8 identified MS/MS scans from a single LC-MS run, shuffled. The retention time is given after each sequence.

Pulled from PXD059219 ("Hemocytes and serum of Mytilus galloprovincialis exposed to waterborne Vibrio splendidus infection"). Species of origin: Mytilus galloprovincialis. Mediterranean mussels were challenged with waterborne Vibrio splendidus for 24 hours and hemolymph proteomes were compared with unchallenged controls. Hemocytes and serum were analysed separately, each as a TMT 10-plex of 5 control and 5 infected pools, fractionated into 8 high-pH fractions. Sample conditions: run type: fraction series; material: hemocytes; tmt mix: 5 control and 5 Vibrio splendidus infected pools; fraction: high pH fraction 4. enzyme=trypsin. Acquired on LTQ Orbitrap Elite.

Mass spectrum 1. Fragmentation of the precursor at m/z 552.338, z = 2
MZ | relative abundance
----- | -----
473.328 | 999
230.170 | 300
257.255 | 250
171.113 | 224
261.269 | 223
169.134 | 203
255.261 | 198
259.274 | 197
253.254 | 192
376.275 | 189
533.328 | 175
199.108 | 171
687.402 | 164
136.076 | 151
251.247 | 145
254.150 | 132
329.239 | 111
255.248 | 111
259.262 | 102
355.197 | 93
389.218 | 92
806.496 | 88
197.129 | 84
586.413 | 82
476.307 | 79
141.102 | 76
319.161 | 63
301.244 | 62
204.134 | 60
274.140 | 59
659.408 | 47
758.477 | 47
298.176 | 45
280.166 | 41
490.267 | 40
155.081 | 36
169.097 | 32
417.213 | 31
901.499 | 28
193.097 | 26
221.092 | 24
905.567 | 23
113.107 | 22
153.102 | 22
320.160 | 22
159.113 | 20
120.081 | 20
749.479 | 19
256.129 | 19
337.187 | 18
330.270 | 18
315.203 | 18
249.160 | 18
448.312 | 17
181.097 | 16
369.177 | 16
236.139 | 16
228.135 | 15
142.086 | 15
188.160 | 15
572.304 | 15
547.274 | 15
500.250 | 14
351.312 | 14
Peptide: TPVGYIPK[TMT6plex] [99%]
Ion assignments:
| m/z | ion |
|---|---|
| 136.076 | imm(Y) |
| 171.113 | a2 |
| 181.097 | b2-H2O |
| 199.108 | b2 |
| 230.170 | whole tag |
| 254.150 | int(PVG) |
| 280.166 | b3-H2O |
| 298.176 | b3 |
| 320.160 | int(VGY) |
| 337.187 | b4-H2O |
| 355.197 | b4 |
| 376.275 | y1 |
| 417.213 | int(PVGY) |
| 473.328 | y2 |
| 500.250 | b5-H2O |
| 586.413 | y3 |
| 749.479 | y4 |
| 806.496 | y5 |
| 905.567 | y6 |
tR = 78.9 min

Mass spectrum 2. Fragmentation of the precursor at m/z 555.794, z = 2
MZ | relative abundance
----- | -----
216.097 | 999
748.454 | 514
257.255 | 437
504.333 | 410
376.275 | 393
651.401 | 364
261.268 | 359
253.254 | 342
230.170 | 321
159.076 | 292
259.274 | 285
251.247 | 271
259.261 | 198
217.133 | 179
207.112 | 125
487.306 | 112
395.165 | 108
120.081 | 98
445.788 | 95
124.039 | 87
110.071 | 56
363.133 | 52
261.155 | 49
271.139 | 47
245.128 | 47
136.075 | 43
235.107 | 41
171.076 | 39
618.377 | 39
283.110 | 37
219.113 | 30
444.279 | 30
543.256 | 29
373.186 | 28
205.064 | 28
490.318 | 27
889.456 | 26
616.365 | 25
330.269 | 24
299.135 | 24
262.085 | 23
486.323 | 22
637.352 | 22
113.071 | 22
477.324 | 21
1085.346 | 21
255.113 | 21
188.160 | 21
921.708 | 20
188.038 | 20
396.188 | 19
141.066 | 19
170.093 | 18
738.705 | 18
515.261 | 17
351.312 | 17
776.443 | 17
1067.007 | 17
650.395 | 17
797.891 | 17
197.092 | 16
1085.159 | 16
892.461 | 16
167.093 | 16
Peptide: TGGM[Oxidation]PFQK[TMT6plex] [99%]
Ion assignments:
| m/z | ion |
|---|---|
| 120.081 | imm(F) |
| 141.066 | b2-H2O |
| 159.076 | b2 |
| 205.064 | int(GM[Oxidation]) |
| 216.097 | b3 |
| 217.133 | int(PF-CO) |
| 230.170 | whole tag |
| 245.128 | int(PF) |
| 262.085 | int(GGM[Oxidation]) |
| 299.135 | b4-CH4SO |
| 363.133 | b4 |
| 373.186 | int(PFQ) |
| 376.275 | y1 |
| 396.188 | b5-CH4SO |
| 486.323 | y2-H2O |
| 487.306 | y2-NH3 |
| 504.333 | y2 |
| 543.256 | b6-CH4SO |
| 651.401 | y3 |
| 748.454 | y4 |
tR = 53.8 min

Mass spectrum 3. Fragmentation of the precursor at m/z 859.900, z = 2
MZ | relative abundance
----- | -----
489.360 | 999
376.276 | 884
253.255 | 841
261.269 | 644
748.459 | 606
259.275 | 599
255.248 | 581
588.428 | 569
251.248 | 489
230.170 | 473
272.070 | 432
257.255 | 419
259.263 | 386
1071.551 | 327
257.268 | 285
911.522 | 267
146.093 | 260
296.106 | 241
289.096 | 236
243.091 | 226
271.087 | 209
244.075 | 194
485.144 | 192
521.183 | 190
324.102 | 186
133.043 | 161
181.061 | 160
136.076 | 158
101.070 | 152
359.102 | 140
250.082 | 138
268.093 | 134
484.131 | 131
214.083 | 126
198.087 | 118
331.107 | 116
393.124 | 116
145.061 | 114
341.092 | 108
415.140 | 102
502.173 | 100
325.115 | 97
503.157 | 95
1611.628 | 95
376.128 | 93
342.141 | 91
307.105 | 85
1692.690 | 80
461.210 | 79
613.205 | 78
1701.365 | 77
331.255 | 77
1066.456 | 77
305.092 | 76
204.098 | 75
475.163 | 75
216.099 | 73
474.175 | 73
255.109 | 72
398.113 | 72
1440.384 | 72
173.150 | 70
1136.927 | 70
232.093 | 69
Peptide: QC[Carbamidomethyl]SGSQC[Carbamidomethyl]YC[Carbamidomethyl]VLK[TMT6plex] [99%]
Ion assignments:
| m/z | ion |
|---|---|
| 101.070 | a1 |
| 133.043 | imm(C(cam)) |
| 136.076 | imm(Y) |
| 214.083 | int(SGS-H2O) |
| 230.170 | whole tag |
| 232.093 | int(SGS) |
| 271.087 | b2-H2O |
| 272.070 | b2-NH3 |
| 289.096 | b2 |
| 305.092 | int(C[Carbamidomethyl]SG) |
| 359.102 | b3-NH3 |
| 376.128 | b3 |
| 376.276 | y1 |
| 415.140 | b4-H2O |
| 484.131 | int(C[Carbamidomethyl]YC[Carbamidomethyl]) |
| 489.360 | y2 |
| 502.173 | b5-H2O |
| 503.157 | b5-NH3 |
| 588.428 | y3 |
| 748.459 | y4 |
| 911.522 | y5 |
| 1071.551 | y6 |
tR = 76.7 min

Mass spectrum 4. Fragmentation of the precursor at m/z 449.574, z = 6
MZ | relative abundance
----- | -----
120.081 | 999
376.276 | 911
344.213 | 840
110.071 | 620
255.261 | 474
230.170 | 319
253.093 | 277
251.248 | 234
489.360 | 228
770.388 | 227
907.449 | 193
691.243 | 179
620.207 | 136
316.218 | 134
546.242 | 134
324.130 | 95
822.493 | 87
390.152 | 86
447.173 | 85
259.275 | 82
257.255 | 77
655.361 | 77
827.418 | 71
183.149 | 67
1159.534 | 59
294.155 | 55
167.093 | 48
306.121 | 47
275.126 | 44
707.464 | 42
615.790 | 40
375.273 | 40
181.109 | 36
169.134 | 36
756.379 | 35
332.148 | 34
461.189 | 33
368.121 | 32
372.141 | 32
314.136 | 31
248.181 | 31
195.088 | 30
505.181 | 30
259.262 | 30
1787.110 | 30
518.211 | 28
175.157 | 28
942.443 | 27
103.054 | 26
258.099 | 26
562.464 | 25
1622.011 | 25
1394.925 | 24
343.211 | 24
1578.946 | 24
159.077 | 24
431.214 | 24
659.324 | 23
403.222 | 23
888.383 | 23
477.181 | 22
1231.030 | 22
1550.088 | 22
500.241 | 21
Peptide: [TMT6plex]-NPVDDHHDAPIVGHHDAFLK[TMT6plex] [99%]
Ion assignments:
| m/z | ion |
|---|---|
| 110.071 | imm(H) |
| 120.081 | imm(F) |
| 167.093 | int(GH-CO) |
| 195.088 | int(GH) |
| 230.170 | whole tag |
| 253.093 | int(DH) |
| 275.126 | int(HH) |
| 294.155 | int(VGH) |
| 316.218 | a1 |
| 324.130 | int(HDA) |
| 332.148 | int(GHH) |
| 344.213 | b1 |
| 368.121 | int(DDH) |
| 376.276 | y1 |
| 390.152 | int(DHH) |
| 431.214 | int(VGHH) |
| 447.173 | int(GHHD) |
| 461.189 | int(HHDA) |
| 489.360 | y2 |
| 505.181 | int(DDHH) |
| 615.790 | b9(2+) |
| 655.361 | b4 |
| 707.464 | y4 |
| 770.388 | b5 |
| 822.493 | y5 |
| 907.449 | b6 |
| 1159.534 | b8 |
tR = 79.7 min

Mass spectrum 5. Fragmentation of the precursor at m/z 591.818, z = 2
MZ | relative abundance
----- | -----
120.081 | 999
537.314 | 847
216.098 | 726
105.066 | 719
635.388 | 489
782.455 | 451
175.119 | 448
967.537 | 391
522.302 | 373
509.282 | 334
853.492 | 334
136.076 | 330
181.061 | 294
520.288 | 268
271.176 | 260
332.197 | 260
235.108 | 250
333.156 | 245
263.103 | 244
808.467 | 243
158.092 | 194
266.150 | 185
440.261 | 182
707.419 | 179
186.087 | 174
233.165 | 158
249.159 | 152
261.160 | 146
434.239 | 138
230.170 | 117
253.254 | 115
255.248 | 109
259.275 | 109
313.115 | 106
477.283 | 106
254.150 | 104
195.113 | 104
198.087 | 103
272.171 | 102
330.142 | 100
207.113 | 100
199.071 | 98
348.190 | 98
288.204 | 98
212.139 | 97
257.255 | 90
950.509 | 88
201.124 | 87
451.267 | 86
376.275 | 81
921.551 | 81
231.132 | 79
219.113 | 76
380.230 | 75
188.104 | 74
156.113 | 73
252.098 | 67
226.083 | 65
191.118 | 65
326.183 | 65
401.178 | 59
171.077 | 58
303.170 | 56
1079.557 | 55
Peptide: SQNAFLAYIR [99%]
Ion assignments:
| m/z | ion |
|---|---|
| 120.081 | imm(F) |
| 136.076 | imm(Y) |
| 158.092 | y1-NH3 |
| 175.119 | y1 |
| 186.087 | int(NA) |
| 188.104 | a2 |
| 191.118 | int(AF-CO) |
| 198.087 | b2-H2O |
| 199.071 | b2-NH3 |
| 207.113 | int(AY-CO) |
| 216.098 | b2 |
| 219.113 | int(AF) |
| 233.165 | int(FL-CO) |
| 235.108 | int(AY) |
| 261.160 | int(FL) |
| 271.176 | y2-NH3 |
| 288.204 | y2 |
| 313.115 | b3-NH3 |
| 330.142 | b3 |
| 332.197 | int(AFL) |
| 333.156 | int(NAF) |
| 348.190 | int(LAY) |
| 401.178 | b4 |
| 434.239 | y3-NH3 |
| 451.267 | y3 |
| 522.302 | y4 |
| 635.388 | y5 |
| 782.455 | y6 |
| 853.492 | y7 |
| 950.509 | y8-NH3 |
| 967.537 | y8 |
tR = 115.0 min

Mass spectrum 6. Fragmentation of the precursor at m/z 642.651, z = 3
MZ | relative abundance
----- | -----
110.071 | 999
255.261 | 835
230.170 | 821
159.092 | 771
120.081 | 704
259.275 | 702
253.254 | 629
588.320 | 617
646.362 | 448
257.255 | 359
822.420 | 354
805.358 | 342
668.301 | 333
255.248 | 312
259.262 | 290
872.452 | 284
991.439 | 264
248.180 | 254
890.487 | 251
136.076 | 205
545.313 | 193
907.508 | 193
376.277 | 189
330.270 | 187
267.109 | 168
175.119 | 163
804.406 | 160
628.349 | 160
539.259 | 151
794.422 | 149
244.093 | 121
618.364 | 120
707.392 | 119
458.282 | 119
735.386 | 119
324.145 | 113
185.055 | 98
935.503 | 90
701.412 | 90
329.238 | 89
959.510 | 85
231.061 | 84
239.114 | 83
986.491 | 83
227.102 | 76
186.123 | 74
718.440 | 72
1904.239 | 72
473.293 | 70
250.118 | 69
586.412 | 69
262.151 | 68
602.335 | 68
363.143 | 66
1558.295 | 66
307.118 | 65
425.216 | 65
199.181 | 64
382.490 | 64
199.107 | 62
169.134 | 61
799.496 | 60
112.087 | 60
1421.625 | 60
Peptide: DDK[TMT6plex]FSIWHENYSR [99%]
Ion assignments:
| m/z | ion |
|---|---|
| 110.071 | imm(H) |
| 112.087 | imm(R-NH3) |
| 120.081 | imm(F) |
| 136.076 | imm(Y) |
| 159.092 | imm(W) |
| 175.119 | y1 |
| 230.170 | whole tag |
| 231.061 | b2 |
| 262.151 | y2 |
| 425.216 | y3 |
| 539.259 | y4 |
| 588.320 | b3 |
| 668.301 | y5 |
| 707.392 | a4 |
| 735.386 | b4 |
| 794.422 | a5 |
| 804.406 | b5-H2O |
| 805.358 | y6 |
| 822.420 | b5 |
| 907.508 | a6 |
| 935.503 | b6 |
| 991.439 | y7 |
tR = 99.8 min

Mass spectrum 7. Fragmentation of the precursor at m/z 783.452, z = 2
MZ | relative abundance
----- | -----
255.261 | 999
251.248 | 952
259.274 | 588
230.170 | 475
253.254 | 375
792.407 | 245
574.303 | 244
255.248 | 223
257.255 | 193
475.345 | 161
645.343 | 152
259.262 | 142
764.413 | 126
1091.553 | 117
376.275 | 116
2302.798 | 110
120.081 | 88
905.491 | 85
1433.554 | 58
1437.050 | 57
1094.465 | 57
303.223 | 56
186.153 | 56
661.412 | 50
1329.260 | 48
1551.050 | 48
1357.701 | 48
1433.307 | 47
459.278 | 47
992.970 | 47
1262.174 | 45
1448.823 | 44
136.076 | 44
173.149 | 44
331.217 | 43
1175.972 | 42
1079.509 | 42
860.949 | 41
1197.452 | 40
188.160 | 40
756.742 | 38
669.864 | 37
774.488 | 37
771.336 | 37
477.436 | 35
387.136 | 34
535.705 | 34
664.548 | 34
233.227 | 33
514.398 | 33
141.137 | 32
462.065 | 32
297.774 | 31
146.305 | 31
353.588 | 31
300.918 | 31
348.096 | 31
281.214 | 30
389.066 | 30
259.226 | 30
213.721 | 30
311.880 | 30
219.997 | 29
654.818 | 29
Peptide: [TMT6plex]-TQN[Deamidated]AFLADVK[TMT6plex] [99%]
Ion assignments:
| m/z | ion |
|---|---|
| 120.081 | imm(F) |
| 230.170 | whole tag |
| 303.223 | a1 |
| 331.217 | b1 |
| 376.275 | y1 |
| 459.278 | b2 |
| 475.345 | y2 |
| 574.303 | b3 |
| 645.343 | b4 |
| 661.412 | y4 |
| 764.413 | a5 |
| 774.488 | y5 |
| 792.407 | b5 |
| 905.491 | b6 |
| 1091.553 | b8 |
tR = 118.2 min

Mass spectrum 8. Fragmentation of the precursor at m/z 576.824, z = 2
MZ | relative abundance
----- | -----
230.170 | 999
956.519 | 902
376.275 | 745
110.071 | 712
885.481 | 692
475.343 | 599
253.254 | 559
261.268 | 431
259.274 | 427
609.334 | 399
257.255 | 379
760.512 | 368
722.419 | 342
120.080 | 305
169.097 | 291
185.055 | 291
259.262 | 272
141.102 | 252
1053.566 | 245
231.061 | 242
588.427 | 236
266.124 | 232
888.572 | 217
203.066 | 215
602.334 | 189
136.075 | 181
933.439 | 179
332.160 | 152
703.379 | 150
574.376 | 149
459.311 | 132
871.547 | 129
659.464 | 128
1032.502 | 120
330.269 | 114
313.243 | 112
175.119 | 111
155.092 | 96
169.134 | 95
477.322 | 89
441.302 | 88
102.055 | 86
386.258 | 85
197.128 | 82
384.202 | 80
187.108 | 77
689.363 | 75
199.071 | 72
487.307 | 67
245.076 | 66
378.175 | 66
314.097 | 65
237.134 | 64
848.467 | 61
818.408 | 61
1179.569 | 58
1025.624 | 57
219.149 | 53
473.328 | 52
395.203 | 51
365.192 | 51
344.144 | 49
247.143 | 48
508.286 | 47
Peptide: VPAYITLGYR [99%]
Ion assignments:
| m/z | ion |
|---|---|
| 136.075 | imm(Y) |
| 169.134 | a2 |
| 175.119 | y1 |
| 197.128 | b2 |
| 332.160 | int(PAY) |
| 378.175 | y3-NH3 |
| 395.203 | y3 |
| 508.286 | y4 |
| 609.334 | y5 |
| 722.419 | y6 |
| 885.481 | y7 |
| 956.519 | y8 |
| 1053.566 | y9 |
tR = 104.8 min